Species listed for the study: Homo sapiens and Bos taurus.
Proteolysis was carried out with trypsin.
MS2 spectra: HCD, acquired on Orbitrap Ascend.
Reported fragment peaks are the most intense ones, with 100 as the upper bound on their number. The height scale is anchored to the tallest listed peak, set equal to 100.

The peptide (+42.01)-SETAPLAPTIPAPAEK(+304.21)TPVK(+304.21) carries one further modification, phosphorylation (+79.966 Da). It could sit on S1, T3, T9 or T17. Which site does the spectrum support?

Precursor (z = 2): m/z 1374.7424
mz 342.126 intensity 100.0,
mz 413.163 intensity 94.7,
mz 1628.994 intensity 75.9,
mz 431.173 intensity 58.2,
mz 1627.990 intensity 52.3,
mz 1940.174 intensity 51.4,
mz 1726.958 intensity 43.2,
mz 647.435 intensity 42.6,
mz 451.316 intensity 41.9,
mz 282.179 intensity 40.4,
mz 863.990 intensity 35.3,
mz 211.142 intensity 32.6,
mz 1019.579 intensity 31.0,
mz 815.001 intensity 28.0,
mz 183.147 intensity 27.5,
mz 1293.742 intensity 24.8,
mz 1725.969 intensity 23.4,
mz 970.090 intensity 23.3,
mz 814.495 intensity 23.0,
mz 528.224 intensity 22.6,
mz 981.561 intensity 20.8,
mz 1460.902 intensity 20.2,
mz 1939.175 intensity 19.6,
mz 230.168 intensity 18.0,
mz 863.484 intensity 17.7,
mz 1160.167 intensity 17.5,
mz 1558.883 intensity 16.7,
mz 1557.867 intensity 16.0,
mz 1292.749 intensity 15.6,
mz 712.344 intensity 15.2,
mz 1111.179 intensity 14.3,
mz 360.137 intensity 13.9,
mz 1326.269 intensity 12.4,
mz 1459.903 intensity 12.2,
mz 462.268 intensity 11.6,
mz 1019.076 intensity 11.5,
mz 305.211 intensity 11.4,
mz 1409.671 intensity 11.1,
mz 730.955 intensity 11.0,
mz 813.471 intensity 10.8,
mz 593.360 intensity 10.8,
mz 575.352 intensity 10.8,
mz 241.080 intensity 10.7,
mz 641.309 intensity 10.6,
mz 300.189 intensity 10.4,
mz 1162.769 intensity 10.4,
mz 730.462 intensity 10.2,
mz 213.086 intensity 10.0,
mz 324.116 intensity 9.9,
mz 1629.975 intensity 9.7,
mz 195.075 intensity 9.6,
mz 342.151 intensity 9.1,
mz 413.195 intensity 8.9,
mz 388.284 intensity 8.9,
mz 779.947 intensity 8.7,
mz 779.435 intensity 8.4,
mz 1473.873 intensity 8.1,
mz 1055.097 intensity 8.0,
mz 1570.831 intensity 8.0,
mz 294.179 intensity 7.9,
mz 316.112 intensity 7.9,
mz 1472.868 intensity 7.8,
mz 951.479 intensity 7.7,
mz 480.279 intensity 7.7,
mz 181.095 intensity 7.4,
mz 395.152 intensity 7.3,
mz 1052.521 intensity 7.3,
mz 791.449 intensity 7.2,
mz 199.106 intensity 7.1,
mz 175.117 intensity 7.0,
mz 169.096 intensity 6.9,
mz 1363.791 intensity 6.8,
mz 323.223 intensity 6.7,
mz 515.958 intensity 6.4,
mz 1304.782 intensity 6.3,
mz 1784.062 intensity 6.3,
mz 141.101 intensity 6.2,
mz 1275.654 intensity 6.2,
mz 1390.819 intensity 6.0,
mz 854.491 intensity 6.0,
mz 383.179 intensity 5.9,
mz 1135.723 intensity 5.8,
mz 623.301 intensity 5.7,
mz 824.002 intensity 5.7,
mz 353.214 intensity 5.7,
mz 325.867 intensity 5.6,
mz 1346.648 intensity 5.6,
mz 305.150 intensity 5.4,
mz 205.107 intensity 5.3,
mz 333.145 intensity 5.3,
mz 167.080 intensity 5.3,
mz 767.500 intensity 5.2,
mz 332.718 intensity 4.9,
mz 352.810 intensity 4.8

The site is T17: (+42.01)-SETAPLAPTIPAPAEK(+304.21)T(+79.97)PVK(+304.21). Judged by y10++ at 863.484, y8+ at 1557.867 and y10+ at 1725.969, the fit is to T17 and not to T9. Placement on T17 fits b4+ at 431.173, b5+ at 528.224 and y10+ at 1725.969; placement on T3 does not. The ions b4+ at 431.173, b5+ at 528.224 and y10+ at 1725.969 fit T17 and not S1.

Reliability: 0.99
Fragment annotation: 141.101 is int(AP-CO); 169.096 is int(AP); 181.095 is int(PT-H2O); 183.147 is int(PL-CO); 199.106 is int(PT); 211.142 is int(PL); 241.080 is b2-H2O+; 282.179 is int(APL); 305.211 is cleaved tag; 342.126 is b3-H2O+; 353.214 is int(APLA); 360.137 is b3+; 413.163 is b4-H2O+; 431.173 is b4+; 451.316 is y1+; 480.279 is int(PLAPT); 528.224 is b5+; 593.360 is int(PLAPTI); 623.301 is b6-H2O+; 641.309 is b6+; 647.435 is y3+; 712.344 is b7+; 814.495 is y10-H3PO4++; 815.001 is y10-H3PO4++ 13C; 863.484 is y10++; 863.990 is y10++ 13C; 970.090 is y13-H3PO4++; 1019.076 is y13++; 1162.769 is y5-H3PO4+; 1459.903 is y8-H3PO4+; 1460.902 is y8-H3PO4+ 13C; 1557.867 is y8+; 1558.883 is y8+ 13C; 1627.990 is y10-H3PO4+; 1628.994 is y10-H3PO4+ 13C; 1725.969 is y10+; 1726.958 is y10+ 13C; 1939.175 is y13-H3PO4+